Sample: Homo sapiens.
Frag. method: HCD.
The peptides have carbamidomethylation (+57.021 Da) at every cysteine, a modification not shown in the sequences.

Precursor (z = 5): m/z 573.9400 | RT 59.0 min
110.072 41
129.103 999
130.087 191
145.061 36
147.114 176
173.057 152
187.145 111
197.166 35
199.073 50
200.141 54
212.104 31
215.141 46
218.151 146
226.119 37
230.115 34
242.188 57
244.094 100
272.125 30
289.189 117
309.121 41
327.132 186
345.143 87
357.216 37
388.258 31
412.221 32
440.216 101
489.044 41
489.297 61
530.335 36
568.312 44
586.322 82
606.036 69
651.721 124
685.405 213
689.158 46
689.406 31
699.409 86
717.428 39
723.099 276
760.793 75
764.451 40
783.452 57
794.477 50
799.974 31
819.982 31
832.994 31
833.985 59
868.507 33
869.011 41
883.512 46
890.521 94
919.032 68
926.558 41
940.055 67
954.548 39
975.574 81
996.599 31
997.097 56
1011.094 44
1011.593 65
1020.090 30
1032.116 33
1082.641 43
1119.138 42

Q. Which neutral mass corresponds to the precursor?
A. 2864.664 Da, found by subtracting 1.00728 from the m/z and multiplying the difference by 5.

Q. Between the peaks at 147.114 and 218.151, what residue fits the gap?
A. Between the peaks lies a gap of 71.037, matching alanine (A), for which the residue mass is 71.037.

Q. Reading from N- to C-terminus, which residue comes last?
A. Residue: lysine (K).

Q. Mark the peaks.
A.
ion	m/z
immonium H	110.072
y1-H2O+	129.103
y1-NH3+	130.087
y1+	147.114
y2-H2O+	200.141
internal GAT-H2O	212.104
y2+	218.151
internal GAT	230.115
b2+	242.188
internal DGA	244.094
internal EAA	272.125
y3+	289.189
internal DGAT	345.143
b3+	357.216
y4+	388.258
y6+	530.335
b6-H2O+	568.312
b6+	586.322
y17+++	606.036
y18+++	651.721
y19+++	685.405
b7+	699.409
y20+++	723.099
y21+++	760.793
y22+++	794.477
b25+++	883.512

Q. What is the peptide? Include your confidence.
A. IKDGATILTHAYSRVVLRVLEAAVAAK
Conf.: secure, 99%

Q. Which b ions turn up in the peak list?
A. b2, b3, b6, b7 and b25.